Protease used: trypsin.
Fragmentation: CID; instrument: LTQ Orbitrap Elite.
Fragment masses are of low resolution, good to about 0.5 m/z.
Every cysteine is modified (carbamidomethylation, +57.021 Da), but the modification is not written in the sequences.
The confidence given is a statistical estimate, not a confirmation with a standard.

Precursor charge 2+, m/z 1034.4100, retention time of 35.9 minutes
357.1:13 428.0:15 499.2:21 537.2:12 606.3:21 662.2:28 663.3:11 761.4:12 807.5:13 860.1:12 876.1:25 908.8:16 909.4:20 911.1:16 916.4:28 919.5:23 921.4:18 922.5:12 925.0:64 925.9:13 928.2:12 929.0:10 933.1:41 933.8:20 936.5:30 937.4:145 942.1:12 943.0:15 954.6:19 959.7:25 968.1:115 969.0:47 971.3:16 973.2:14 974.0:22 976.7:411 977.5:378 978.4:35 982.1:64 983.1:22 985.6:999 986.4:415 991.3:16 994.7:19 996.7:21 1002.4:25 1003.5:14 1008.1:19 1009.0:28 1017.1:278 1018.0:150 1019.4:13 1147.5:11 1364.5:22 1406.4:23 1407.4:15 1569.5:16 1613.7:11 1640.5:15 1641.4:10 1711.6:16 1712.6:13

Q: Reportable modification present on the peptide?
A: Yes. The peptide carries the following: phosphorylation on S5.

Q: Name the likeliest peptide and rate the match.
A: NHRES[Phospho]NSNQCVYAAHNS (85%); or NHRESNS[Phospho]NQCVYAAHNS (15%)
The doubt is over which residue is modified.

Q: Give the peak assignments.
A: y(5) 499.2; b(5)-H3PO4 606.3; y(6) 662.2; y(6) iso1 663.3; b(15)-H3PO4^2+ 876.1; b(15)^2+ 925.0; b(16)-H3PO4^2+ 933.1; y(16)-H2O^2+ 968.1; b(16)^2+ 982.1; precursor-H3PO4^2+ 985.6; b(8)-NH3 1002.4; b(8)-NH3 iso1 1003.5; y(12) 1364.5; b(11) 1406.4; b(11) iso1 1407.4; b(14)-H3PO4 1613.7